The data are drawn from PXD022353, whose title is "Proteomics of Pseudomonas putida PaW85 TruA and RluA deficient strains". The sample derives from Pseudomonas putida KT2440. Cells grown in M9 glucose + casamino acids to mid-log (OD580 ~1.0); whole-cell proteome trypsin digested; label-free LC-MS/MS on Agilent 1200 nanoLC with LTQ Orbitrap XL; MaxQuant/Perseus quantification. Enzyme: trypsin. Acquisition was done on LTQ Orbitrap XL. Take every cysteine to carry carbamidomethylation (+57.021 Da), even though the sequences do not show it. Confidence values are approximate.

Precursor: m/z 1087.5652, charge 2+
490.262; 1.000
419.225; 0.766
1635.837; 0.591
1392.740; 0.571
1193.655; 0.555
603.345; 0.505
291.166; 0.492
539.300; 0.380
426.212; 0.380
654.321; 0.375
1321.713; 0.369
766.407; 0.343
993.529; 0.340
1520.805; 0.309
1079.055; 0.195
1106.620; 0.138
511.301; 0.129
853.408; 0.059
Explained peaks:
291.166	y(3)
419.225	y(5)
490.262	y(6)
603.345	y(7)
766.407	y(8)
993.529	y(10)
1106.620	y(11)
1193.655	y(12)
1321.713	y(13)
1392.740	y(14)
1520.805	y(15)
1635.837	y(16)
426.212	b(3)
539.300	b(4)
654.321	b(5)
853.408	b(7)
511.301	a(4)
1079.055	prec-NH3++
What it could be:
  [Gln->pyro-Glu]-QKWIDQAQSLNLYIAGASGK (confidence 0.99)
Chemical formula: C98H152N26O30
Mass error: -0.4 ppm
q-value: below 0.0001
Species: Pseudomonas putida
Measured neutral mass: 2173.116 Da